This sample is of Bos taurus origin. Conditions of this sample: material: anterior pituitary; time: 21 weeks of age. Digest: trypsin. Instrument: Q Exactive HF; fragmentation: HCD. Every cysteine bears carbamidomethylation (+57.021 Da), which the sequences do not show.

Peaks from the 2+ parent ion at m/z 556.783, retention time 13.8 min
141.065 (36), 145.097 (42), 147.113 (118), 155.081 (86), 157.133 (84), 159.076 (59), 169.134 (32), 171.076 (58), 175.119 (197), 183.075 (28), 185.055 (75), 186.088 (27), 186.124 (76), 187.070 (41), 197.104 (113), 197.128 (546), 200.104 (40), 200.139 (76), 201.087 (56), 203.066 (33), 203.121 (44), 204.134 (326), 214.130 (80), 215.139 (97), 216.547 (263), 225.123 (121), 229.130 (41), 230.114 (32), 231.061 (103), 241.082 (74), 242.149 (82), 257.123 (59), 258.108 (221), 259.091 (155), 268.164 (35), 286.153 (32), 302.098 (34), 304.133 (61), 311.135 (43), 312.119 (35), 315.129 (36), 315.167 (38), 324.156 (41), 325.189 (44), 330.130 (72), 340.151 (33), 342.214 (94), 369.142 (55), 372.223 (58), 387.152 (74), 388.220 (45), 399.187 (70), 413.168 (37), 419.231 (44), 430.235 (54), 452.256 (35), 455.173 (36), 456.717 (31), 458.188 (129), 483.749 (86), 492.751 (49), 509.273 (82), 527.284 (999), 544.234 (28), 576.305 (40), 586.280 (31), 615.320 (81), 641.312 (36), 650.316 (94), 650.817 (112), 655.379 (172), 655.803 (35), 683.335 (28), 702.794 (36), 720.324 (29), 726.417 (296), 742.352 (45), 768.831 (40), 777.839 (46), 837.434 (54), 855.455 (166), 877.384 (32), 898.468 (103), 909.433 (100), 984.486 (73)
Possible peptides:
1. GAEEAKPPEGK (99%)
Modifications: none
Matched intensity: 51%
Protein: Chromogranin-A (CHGA, P05059)
Location: 279-289
Observed mass: 1111.551 Da
Peptide ends: one end was not made by the enzyme
Order not shown by the fragments: G1-A2, P8-E9
Annotated peaks: 147.113 y1 | 159.076 int EG-CO | 183.075 int AE-H2O | 186.124 y2-H2O | 187.070 int EG | 200.139 int AK | 201.087 int AE | 204.134 y2 | 230.114 a3 | 241.082 int EE-H2O | 258.108 b3 | 259.091 int EE | 312.119 int AEE-H2O | 315.167 y3-H2O | 324.156 int PPE | 330.130 int AEE | 369.142 b4-H2O | 387.152 b4 | 419.231 y8-H2O++ | 430.235 y4 | 458.188 b5 | 483.749 y9-H2O++ | 492.751 y9++ | 509.273 y5-H2O | 527.284 y5 | 586.280 b6 | 655.379 y6 | 683.335 b7 | 726.417 y7 | 837.434 y8-H2O | 855.455 y8 | 909.433 b9 | 984.486 y9